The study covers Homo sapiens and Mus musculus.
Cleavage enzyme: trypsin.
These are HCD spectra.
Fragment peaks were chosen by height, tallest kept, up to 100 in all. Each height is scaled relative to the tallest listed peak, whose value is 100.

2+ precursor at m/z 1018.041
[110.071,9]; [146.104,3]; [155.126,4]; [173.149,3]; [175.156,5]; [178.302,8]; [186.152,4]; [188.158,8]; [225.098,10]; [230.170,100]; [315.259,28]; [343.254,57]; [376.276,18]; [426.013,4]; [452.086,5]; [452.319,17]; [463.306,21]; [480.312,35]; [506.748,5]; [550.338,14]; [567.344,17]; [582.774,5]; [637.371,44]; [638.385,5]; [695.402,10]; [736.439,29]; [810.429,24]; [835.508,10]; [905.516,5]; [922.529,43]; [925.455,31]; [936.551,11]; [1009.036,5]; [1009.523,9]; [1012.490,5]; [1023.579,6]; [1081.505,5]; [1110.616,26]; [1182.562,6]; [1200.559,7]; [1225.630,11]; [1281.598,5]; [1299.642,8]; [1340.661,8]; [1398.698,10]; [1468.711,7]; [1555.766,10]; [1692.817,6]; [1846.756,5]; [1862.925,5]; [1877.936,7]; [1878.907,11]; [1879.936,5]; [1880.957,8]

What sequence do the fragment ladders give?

The precursor ion at m/z 1018.041 carries charge 2+, so its neutral mass is 2034.067 Da.

With water plus a proton (19.018) as the starting point, the y ladder from the C-terminus reads:
y1 376.276: +357.258 = K(+229.16)
y2 463.306: +87.030 = S
y3 550.338: +87.032 = S
y4 637.371: +87.033 = S
y5 736.439: +99.068 = V
y6 835.508: +99.069 = V
y7 936.551: +101.043 = T
y8 1023.579: +87.028 = S
y9 1110.616: +87.037 = S
y11 1340.661: +230.045 = a mass that would fit D + D
y13 1555.766: +215.105 = a gap that may be N + T, or Q + S (this step gives no order)
y14 1692.817: +137.051 = H
Difference between MH+ and the last y ion: 342.26 = L/I with the terminal +229.16

b series, reading in from the N-terminus, initial value a proton (1.007):
b1 343.254: +342.247 = L/I with the terminal +229.16
b2 480.312: +137.058 = H
b3 567.344: +87.032 = S
b4 695.402: +128.058 = Q
b5 810.429: +115.027 = D
b6 925.455: +115.026 = D
b7 1012.490: +87.035 = S
b9 1200.559: +188.069 = a gap that may be G + M, or S + T (this step gives no order)
b10 1299.642: +99.083 = V
b11 1398.698: +99.056 = V

The peptide (tmt)-LHSQDDSSTVVSSSK(tmt) is the match, with a theoretical mass of 2034.064 Da. Caveat: nothing in these steps tells L from I.

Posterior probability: 99%
Fragment matches:
ion	m/z
imm H	110.071
internal-HS	225.098
tag ion	230.170
a1	315.259
b1	343.254
y1	376.276
a2	452.319
y2	463.306
b2	480.312
b7(2+)	506.748
y3	550.338
b3	567.344
y4	637.371
b4	695.402
y5	736.439
b5	810.429
y6	835.508
b6	925.455
y7	936.551
prec-18(2+)	1009.036
prec-17(2+)	1009.523
b7	1012.490
y8	1023.579
b8-18	1081.505
y9	1110.616
b9-18	1182.562
b9	1200.559
b10	1299.642
y11	1340.661
b11	1398.698
y13	1555.766
y14	1692.817